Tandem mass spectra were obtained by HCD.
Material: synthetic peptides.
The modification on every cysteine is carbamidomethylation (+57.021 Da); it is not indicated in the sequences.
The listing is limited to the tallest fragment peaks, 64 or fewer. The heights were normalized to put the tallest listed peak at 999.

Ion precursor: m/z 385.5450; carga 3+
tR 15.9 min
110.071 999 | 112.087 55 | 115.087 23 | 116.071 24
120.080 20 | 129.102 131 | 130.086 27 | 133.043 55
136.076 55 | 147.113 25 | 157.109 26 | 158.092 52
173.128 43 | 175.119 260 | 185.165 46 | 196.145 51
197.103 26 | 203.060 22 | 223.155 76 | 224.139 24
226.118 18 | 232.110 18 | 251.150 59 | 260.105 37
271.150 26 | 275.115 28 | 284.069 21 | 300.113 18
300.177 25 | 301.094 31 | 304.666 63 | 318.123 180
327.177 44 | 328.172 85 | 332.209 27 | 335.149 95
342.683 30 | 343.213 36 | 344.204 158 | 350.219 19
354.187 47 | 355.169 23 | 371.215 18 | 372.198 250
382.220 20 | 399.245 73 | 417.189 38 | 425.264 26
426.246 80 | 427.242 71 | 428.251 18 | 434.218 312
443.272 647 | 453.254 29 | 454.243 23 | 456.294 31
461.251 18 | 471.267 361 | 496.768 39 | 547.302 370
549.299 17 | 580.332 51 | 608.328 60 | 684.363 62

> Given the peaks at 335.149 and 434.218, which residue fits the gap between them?
The gap equals 99.069 and corresponds to valine (V), which has a residue mass of 99.068.

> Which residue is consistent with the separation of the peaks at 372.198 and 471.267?
The gap is 99.069, which matches valine (V), residue mass 99.068.

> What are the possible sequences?
RGGTVHLVCR (high)

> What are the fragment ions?
110.071 [H immonium]; 443.272 [a5]; 547.302 [y4]; 471.267 [b5]; 434.218 [y3]; 175.119 [y1]; 372.198 [b4]; 318.123 [y2-NH3]; 344.204 [a4]; 335.149 [y2]; 223.155 [internal HL-CO]; 304.666 [b6^2+]; 684.363 [y5]; 608.328 [b6]; 251.150 [internal HL]; 112.087 [R-NH3 immonium]; 133.043 [C(cam) immonium]; 158.092 [y1-NH3]; 580.332 [a6]; 354.187 [b4-H2O]; 417.189 [y3-NH3]; 260.105 [internal VC]; 342.683 [y5^2+]; 453.254 [b5-H2O]; 271.150 [b3]; 197.103 [b2-NH3]; 157.109 [y1-H2O]; 355.169 [b4-NH3]; 454.243 [b5-NH3]; 350.219 [internal VHL]; 232.110 [internal VC-CO]

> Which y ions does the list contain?
y1, y2, y3, y4 and y5.

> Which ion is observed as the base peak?
Assignment for m/z 110.071: H immonium, i.e. the immonium ion of histidine.

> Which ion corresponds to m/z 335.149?
At m/z 335.149: y2, corresponding to the last 2 residues (CR), charge 1+.